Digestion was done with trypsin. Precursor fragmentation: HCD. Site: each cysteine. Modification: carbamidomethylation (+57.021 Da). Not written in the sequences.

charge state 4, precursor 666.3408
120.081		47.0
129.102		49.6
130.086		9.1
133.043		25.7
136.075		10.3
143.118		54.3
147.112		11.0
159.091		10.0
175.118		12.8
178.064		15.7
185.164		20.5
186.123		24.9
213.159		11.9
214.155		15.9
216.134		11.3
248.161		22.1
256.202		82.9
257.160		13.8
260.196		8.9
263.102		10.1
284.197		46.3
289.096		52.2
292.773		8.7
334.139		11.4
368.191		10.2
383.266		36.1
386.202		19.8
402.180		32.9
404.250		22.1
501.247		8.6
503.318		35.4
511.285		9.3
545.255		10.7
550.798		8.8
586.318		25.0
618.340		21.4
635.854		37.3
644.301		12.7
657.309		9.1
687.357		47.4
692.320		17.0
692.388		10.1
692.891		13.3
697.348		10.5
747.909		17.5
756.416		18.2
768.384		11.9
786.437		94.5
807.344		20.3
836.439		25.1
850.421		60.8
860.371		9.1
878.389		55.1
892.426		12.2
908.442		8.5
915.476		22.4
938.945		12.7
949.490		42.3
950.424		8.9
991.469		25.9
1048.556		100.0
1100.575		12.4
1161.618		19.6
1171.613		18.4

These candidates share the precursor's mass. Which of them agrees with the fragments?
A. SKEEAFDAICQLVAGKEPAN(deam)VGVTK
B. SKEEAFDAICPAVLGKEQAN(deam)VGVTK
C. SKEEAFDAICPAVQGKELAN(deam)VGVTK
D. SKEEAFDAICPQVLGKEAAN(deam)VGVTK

A: SKEEAFDAICQLVAGKEPAN(deam)VGVTK. Matched b and y fragment ions: 22 for A, 13 for B, 13 for C and 13 for D.

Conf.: very strong
Ions assigned:
| m/z | ion |
|---|---|
| 147.112 | y1 |
| 248.161 | y2 |
| 404.250 | y4 |
| 503.318 | y5 |
| 618.340 | y6 |
| 786.437 | y8 |
| 915.476 | y9 |
| 1100.575 | y11 |
| 550.798 | y11 2+ |
| 1171.613 | y12 |
| 586.318 | y12 2+ |
| 635.854 | y13 2+ |
| 692.388 | y14 2+ |
| 756.416 | y15 2+ |
| 836.439 | y16 2+ |
| 216.134 | b2 |
| 545.255 | b5 |
| 692.320 | b6 |
| 807.344 | b7 |
| 878.389 | b8 |
| 991.469 | b9 |
| 938.945 | b17 2+ |
| 129.102 | y1-H2O |
| 130.086 | y1-NH3 |
| 747.909 | y15-NH3 2+ |
| 860.371 | b8-H2O |
| 257.160 | internal-AGK |
| 284.197 | internal-LVA |
| 334.139 | internal-AFD |
| 386.202 | internal-AGKE |
| 402.180 | internal-ICQ |
| 501.247 | internal-CQLV |
| 120.081 | F immonium |
| 133.043 | C(cam) immonium |
| 692.891 | y14 2+ 13C |